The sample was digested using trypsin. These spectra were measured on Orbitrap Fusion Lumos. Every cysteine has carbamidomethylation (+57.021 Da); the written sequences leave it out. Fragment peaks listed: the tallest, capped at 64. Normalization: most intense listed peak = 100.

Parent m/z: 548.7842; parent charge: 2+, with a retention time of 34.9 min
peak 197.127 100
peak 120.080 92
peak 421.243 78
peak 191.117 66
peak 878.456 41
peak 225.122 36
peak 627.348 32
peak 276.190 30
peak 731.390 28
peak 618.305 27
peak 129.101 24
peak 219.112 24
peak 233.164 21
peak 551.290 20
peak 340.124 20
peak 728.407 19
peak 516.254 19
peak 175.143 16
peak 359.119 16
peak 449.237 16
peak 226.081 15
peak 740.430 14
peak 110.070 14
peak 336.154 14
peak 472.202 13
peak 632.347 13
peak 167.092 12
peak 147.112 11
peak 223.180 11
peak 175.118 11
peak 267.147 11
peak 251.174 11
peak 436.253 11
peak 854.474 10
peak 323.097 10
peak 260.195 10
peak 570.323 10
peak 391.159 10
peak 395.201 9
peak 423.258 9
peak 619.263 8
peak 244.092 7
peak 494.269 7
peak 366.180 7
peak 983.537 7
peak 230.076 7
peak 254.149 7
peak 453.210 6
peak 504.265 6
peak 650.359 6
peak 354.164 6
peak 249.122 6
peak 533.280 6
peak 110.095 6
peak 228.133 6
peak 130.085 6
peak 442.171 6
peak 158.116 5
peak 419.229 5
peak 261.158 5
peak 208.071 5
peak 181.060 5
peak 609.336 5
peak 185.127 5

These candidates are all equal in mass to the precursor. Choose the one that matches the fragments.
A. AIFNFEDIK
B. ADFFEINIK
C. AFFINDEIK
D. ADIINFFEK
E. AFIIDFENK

Answer: C, AFFINDEIK.

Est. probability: 0.99
Explained peaks:
120.080	F immonium
129.101	y1-H2O+
130.085	y1-NH3+
147.112	y1+
191.117	a2+
219.112	b2+
260.195	y2+
359.119	internal NDE
366.180	b3+
472.202	internal INDE
504.265	y4+
618.305	y5+
731.390	y6+
878.456	y7+